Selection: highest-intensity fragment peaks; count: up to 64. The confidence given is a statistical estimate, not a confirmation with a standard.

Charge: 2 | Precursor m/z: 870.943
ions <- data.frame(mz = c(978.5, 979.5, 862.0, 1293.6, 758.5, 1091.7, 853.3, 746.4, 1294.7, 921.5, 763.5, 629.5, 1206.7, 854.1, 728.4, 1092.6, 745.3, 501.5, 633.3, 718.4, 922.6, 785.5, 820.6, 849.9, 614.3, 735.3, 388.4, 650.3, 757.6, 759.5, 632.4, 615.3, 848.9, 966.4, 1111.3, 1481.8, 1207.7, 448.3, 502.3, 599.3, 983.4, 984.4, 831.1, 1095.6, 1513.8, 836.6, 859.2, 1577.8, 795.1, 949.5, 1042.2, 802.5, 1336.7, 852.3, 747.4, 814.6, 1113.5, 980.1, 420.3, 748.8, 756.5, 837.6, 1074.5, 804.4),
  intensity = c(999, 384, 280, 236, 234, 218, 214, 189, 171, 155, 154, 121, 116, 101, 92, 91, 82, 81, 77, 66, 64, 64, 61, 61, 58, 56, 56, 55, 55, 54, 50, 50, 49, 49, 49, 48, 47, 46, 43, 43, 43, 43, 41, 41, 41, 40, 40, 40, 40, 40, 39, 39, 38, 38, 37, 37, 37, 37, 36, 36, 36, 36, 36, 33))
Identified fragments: y3 +QIK = 388.4; y4 +L = 501.5; y5 +Q = 629.5; y6 +E = 758.5; y7 +Y = 921.5; y8 +G = 978.5; y9 +I = 1091.7; y10 +D = 1206.7; y11 +S = 1293.6; y13 +GY = 1513.8; y13^2 = 757.6; y14^2 +N = 814.6; b4 = 448.3; b6 +SD = 650.3; b7 +I = 763.5; b8 +G = 820.6; b9 +Y = 983.4; b13 = 1481.8; y9-NH3 = 1074.5; b6-H2O = 632.4; b6-NH3 = 633.3; b7-H2O = 745.3; b7-NH3 = 746.4; b8-H2O = 802.5; b9-NH3 = 966.4; b10-NH3 = 1095.6; b12-NH3 = 1336.7; b14-NH3 = 1577.8; a4 = 420.3; precursor-H2O^2 = 862.0; b7-NH3 isotope = 747.4; y6 isotope = 759.5; y7 isotope = 922.6; y8 isotope = 979.5; y9 isotope = 1092.6; y10 isotope = 1207.7; y11 isotope = 1294.7
Suggested sequence: LNGYSDIGYEQLQIK
How sure: 99%
Competing matches: none in contention
Modified residues: none
Calculated mass: 1739.8730 Da
Explained intensity: 76%
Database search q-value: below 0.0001
Neutral mass: 1739.871 Da
Stretches of unproven order: G3-Y4, I14-K15

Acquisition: Species in the dataset: Bathymodiolus thermophilus and Bathymodiolus azoricus. Recorded for this sample: material: gill tissue. Protease for the digest: trypsin. The fragment scans are low resolution (about ±0.5 m/z).